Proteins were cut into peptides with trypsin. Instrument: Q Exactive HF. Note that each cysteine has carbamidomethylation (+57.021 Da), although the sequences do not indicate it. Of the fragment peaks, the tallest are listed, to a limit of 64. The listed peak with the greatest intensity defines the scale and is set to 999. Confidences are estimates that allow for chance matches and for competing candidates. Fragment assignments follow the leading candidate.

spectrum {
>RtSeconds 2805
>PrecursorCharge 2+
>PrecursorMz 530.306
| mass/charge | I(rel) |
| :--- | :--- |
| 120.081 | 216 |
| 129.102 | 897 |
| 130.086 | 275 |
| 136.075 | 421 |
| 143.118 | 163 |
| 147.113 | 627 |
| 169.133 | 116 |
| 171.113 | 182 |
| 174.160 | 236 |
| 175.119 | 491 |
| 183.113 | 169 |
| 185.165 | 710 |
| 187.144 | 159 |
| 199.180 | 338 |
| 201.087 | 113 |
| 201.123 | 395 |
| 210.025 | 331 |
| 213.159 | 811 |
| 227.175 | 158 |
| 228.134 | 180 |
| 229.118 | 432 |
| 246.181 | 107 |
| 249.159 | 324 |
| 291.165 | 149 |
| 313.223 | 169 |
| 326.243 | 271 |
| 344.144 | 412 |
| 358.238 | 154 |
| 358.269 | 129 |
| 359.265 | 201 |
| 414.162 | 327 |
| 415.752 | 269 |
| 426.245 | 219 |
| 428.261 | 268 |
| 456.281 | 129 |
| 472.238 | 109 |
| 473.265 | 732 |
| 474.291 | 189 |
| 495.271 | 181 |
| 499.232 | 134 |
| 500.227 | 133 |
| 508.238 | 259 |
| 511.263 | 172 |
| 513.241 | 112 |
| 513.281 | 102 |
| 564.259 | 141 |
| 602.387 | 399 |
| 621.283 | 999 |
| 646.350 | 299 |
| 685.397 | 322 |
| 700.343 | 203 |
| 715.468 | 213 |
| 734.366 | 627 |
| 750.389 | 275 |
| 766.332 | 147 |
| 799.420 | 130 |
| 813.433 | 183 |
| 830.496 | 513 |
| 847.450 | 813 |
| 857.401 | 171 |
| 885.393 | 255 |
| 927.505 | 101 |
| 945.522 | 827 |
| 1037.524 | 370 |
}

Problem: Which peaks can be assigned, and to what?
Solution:
147.113  y1
291.165  y3
564.259  y6
621.283  y7
734.366  y8
847.450  y9
213.159  b2
326.243  b3
129.102  y1-H2O
130.086  y1-NH3
185.165  a2

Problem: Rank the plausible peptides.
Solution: VLLLGSGESGK - 99%